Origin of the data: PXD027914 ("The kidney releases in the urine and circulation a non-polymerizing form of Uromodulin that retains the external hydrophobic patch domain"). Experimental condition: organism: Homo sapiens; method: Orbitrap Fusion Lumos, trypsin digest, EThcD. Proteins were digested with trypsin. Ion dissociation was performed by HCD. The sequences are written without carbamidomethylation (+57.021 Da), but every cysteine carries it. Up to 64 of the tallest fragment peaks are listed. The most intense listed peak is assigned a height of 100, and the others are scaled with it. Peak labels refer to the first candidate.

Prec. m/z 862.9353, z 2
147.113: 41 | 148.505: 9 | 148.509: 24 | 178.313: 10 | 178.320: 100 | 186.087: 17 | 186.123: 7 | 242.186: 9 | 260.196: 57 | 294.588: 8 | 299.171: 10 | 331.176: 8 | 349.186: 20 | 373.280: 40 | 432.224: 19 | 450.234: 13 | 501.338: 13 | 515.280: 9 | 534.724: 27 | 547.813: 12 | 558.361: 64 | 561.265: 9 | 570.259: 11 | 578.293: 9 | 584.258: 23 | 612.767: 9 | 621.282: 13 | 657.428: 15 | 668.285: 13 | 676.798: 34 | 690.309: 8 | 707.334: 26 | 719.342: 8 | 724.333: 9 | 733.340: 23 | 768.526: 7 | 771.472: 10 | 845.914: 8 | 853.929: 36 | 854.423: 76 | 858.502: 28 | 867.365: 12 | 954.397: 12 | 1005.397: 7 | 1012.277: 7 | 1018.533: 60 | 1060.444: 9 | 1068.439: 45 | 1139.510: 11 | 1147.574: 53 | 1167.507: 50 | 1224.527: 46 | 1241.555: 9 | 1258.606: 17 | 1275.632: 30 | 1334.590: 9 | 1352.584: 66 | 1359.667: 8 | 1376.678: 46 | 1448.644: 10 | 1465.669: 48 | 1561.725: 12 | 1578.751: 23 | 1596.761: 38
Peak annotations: y1 +K at 147.113; y2 +L at 260.196; y3 +L at 373.280; y4 +Q at 501.338; y5 +G at 558.361; y6 +V at 657.428; y7 +N at 771.472; y8 +S at 858.502; y9 +C at 1018.533; y10 +E at 1147.574; y11 +Q at 1275.632; y12 +T at 1376.678; y14 +GY at 1596.761; b2 +KG at 186.123; b3 +Y at 349.186; b4 +T at 450.234; b5 +Q at 578.293; b6 +E at 707.334; b7 +C at 867.365; b8 +S at 954.397; b9 +N at 1068.439; b9^2 at 534.724; b10 +V at 1167.507; b10^2 at 584.258; b11 +G at 1224.527; b11^2 at 612.767; b12 +Q at 1352.584; b12^2 at 676.798; b13 +L at 1465.669; b13^2 at 733.340; b14 +L at 1578.751; y2-H2O at 242.186; y11-NH3 at 1258.606; b3-H2O at 331.176; b4-H2O at 432.224; b5-NH3 at 561.265; b6-NH3 at 690.309; b12-NH3^2 at 668.285; b13-NH3 at 1448.644; b13-H2O^2 at 724.333; b14-NH3 at 1561.725; a10 at 1139.510; precursor-H2O^2 at 853.929; precursor-NH3^2 at 854.423; internal-GQ at 186.087; internal-GQL at 299.171
Peptide matches: {"KGYTQECSNVGQLLK": "99%"}
Molecular formula: C73H121N21O25S
Mass error: -0.2 ppm
Bond coverage: 14 of 14
Measured neutral mass: 1723.856 Da
Residues the ladder does not order: none